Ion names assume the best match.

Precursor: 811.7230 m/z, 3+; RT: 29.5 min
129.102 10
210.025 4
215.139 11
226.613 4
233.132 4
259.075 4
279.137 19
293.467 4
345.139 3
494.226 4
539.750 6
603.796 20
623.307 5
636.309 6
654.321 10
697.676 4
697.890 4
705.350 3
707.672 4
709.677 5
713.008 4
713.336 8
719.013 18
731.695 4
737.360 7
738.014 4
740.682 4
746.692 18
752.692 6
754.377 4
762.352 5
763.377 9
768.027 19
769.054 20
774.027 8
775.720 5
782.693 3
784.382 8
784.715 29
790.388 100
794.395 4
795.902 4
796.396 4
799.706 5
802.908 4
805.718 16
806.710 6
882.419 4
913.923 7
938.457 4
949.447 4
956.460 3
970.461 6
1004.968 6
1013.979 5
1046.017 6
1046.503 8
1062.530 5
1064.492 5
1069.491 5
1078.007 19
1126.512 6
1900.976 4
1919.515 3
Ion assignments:
y_2: 279.137
y_4: 494.226
y_9: 1126.512
b_9: 949.447
b_10++: 539.750
b_11++: 603.796
b_12++: 654.321
b_16++: 913.923
b_17++: 970.461
b_18++: 1013.979
b_19++: 1078.007
y_2-CH4SO: 215.139
y_13-H2O++: 762.352
b_18-H2O++: 1004.968
b_19-NH3++: 1069.491
precursor-CH4SO+++: 790.388
precursor-H2O+++: 805.718
Match: SSSKRMNTGEKTTM(ox)RDLSQM(ox)L
Confidence: 90%
Not ruled out: none
Mods: oxidation on M14 and oxidation on M20
Theoretical neutral mass: 2432.1458 Da
Precursor mass error: +0.6 ppm
Backbone bonds with an ion: 8 of 20
Protein: Syntaxin-binding protein 1 (STXBP1, P61764)
Position in protein: 311-331
Taxon: Homo sapiens
Precursor neutral mass: 2432.147 Da
Order not fixed by the main ion series: S1-G9, T13-D16, M20-L21

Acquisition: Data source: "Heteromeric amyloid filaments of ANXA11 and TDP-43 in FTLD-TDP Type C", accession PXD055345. The biological material was derived from Homo sapiens. Recorded for this sample: material: prefrontal cortex, sarkosyl-insoluble filament extract; clinical group: FTLD-TDP type C; extract: sarkosyl-insoluble, chymotrypsin digest; fraction: 3. Digestion enzyme: chymotrypsin. Instrument and fragmentation method: Q Exactive Plus, HCD.